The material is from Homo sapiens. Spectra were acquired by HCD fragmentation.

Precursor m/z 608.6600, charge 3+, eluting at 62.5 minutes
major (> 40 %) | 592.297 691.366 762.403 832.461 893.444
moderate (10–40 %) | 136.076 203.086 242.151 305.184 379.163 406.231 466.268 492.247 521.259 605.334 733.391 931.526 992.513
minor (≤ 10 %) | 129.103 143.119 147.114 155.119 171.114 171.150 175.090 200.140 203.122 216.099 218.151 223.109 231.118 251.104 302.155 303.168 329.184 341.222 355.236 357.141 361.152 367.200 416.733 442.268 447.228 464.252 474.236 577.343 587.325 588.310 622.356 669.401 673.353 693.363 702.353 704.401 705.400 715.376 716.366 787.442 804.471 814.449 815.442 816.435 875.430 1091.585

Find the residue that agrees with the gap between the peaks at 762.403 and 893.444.
The gap is 131.041, which matches methionine (M), residue mass 131.040.

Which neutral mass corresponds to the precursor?
Subtract 1.00728 from the m/z and multiply the result by 3: 1822.958 Da.

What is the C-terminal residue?
K = lysine.

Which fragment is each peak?
y1-H2O (129.103), Imm-Y (136.076), int AV-CO (143.119), y1 (147.114), int AV (171.114), int MA-CO (175.090), y2-H2O (200.140), int MA (203.086), int VM-CO (203.122), int SQ (216.099), y2 (218.151), a2 (223.109), int VM (231.118), int QL (242.151), b2 (251.104), int VMA (302.155), y3 (305.184), int SQL (329.184), int LQV (341.222), int QLL (355.236), b3-H2O (361.152), b3 (379.163), y4 (406.231), int SQLL (442.268), y9^2 (447.228), a4 (464.252), b4-H2O (474.236), b4 (492.247), y5 (521.259), b5-H2O (587.325), b5-NH3 (588.310), y6 (592.297), b5 (605.334), y7-H2O (673.353), y7 (691.366), a6 (705.400), b6-H2O (715.376), b6-NH3 (716.366), b6 (733.391), y8 (762.403), y15^2 (787.442), a7 (804.471), b7-H2O (814.449), b7-NH3 (815.442), b7 (832.461), y9-H2O (875.430), y9 (893.444), b8 (931.526), y10 (992.513), y11 (1091.585)

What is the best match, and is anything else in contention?
YSQLLQVVMAVADTSAK
Confidence in the match: near certain, 99%
Other possibilities: n/a